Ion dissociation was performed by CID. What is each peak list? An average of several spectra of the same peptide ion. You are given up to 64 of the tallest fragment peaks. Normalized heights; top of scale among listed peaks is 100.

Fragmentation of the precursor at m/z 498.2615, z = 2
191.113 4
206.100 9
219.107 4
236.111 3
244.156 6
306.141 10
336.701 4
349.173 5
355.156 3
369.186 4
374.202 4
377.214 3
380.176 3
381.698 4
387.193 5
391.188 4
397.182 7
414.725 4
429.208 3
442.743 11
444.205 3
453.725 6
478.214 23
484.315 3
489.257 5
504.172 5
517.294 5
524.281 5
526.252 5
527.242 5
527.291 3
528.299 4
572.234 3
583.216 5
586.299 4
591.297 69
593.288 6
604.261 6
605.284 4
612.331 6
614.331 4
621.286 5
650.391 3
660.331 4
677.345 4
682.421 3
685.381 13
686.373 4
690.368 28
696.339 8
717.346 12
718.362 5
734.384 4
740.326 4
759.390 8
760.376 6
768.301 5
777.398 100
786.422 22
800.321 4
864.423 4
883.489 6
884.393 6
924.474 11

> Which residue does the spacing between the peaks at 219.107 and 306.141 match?
The spacing comes out at 87.034. That corresponds to serine (S), residue mass 87.032.

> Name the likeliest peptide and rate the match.
- AFSVLSESR, 99%

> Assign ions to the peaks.
391.188 y3
478.214 y4
591.297 y5
690.368 y6
777.398 y7
924.474 y8
219.107 b2
306.141 b3
734.384 b7
759.390 y7-H2O
760.376 y7-NH3
453.725 y8-H2O²⁺
387.193 b4-H2O
191.113 a2
489.257 precursor-H2O²⁺